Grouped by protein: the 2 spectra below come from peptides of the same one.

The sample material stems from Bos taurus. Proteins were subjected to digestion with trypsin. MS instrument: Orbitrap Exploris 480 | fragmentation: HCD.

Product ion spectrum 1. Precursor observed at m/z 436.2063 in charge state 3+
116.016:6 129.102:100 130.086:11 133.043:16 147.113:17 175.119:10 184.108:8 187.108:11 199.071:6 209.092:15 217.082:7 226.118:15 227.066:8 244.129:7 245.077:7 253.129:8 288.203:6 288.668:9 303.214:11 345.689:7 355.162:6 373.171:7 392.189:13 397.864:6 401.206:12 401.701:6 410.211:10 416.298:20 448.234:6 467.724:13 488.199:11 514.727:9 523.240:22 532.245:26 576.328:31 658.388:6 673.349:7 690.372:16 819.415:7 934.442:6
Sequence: DKEDENC[Carbamidomethyl]LRK
Posterior probability: 0.99
Other contenders: none
Assignments:
147.113: y1
303.214: y2
416.298: y3
576.328: y4
288.668: y4++
690.372: y5
345.689: y5++
819.415: y6
410.211: y6++
934.442: y7
467.724: y7++
532.245: y8++
397.864: y9+++
244.129: b2
373.171: b3
488.199: b4
129.102: y1-H2O
130.086: y1-NH3
673.349: y5-NH3
401.206: y6-H2O++
401.701: y6-NH3++
523.240: y8-H2O++
226.118: b2-H2O
355.162: b3-H2O
217.082: ED-CO internal
227.066: ED-H2O internal
245.077: ED internal
133.043: C(cam) immonium

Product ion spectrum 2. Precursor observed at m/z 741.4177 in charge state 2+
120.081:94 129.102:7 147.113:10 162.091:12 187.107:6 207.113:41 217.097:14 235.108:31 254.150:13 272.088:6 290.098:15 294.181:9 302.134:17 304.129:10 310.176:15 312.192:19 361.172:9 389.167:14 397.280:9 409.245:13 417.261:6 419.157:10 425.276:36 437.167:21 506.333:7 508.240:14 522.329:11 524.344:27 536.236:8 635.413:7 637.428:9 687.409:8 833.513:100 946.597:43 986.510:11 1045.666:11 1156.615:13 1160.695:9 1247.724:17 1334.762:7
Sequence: FSSDVLPTLLVYK
Posterior probability: 0.99
Other contenders: none
Assignments:
147.113: y1
310.176: y2
409.245: y3
522.329: y4
635.413: y5
833.513: y7
417.261: y7++
946.597: y8
1045.666: y9
1160.695: y10
1247.724: y11
1334.762: y12
235.108: b2
437.167: b4
536.236: b5
129.102: y1-H2O
217.097: b2-H2O
304.129: b3-H2O
419.157: b4-H2O
207.113: a2
508.240: a5
272.088: SSD-H2O internal
290.098: SSD internal
294.181: LPT-H2O internal
302.134: SDV internal
312.192: LPT internal
389.167: SSDV internal
425.276: LPTL internal
524.344: PTLLV internal
687.409: PTLLVY internal
120.081: F immonium

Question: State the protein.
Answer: Phosducin (PDC, P19632).

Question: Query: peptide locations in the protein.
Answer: DKEDENCLRK (83-92), FSSDVLPTLLVYK (181-193).

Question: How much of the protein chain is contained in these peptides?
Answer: In residues: 23 of 245, or 9%.